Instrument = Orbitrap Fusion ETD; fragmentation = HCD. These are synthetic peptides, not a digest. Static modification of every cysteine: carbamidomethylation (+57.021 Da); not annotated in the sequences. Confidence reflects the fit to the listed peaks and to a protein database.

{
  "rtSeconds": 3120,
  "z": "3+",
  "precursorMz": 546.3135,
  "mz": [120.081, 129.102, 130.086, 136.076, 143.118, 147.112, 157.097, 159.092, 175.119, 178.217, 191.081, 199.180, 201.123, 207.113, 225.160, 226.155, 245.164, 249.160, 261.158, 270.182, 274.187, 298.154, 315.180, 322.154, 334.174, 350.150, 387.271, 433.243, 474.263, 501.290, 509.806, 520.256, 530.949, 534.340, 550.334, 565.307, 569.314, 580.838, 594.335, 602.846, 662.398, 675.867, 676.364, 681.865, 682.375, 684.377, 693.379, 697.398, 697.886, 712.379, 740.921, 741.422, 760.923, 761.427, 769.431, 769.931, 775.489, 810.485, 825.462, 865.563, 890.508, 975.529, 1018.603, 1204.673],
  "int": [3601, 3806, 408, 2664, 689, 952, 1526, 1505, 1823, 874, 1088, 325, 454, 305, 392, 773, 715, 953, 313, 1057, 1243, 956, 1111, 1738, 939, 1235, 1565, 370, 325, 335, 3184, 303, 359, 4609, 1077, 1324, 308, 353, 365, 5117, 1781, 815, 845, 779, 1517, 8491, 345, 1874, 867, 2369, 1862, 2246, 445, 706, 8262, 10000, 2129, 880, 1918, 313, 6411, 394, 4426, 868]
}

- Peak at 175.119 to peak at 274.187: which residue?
  A residue mass of 99.068, that of valine (V), matches the observed gap of 99.068.

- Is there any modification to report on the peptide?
  Modifications to report: none.

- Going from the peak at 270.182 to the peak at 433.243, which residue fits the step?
  The gap comes to 163.061. The residue that fits is tyrosine (Y), residue mass 163.063.

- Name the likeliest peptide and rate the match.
  VGIYWKDLQFLVR
Estimated probability: 0.99

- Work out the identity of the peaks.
  imm F	120.081
a2	129.102
imm Y	136.076
b2	157.097
imm W	159.092
y1	175.119
internal FL	261.158
b3	270.182
y2	274.187
internal WK	315.180
internal YW-28	322.154
internal GIY	334.174
internal YW	350.150
y3	387.271
b4	433.243
y8-17^2+	501.290
y8^2+	509.806
internal GIYW	520.256
y4	534.340
y9-17^2+	594.335
y9^2+	602.846
y5	662.398
y10-17^2+	675.867
y10-17^2+ isotope	676.364
b11^2+	682.375
y10^2+	684.377
y11^2+	740.921
y11^2+ isotope	741.422
y12-17^2+	760.923
y12-17^2+ isotope	761.427
y12^2+	769.431
y12^2+ isotope	769.931
y6	775.489
y7	890.508
b8	975.529
y8	1018.603
y9	1204.673

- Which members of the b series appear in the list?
  b2, b3, b4, b8 and b11.

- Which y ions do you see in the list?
  y1, y2, y3, y4, y5, y6, y7, y8, y9, y10, y11 and y12.

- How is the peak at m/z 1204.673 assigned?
  The peak at m/z 1204.673 belongs to y9, i.e. the last 9 residues (WKDLQFLVR), charge 1+.

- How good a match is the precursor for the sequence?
  A theoretical m/z of 546.3118 puts the error at +3.0 ppm.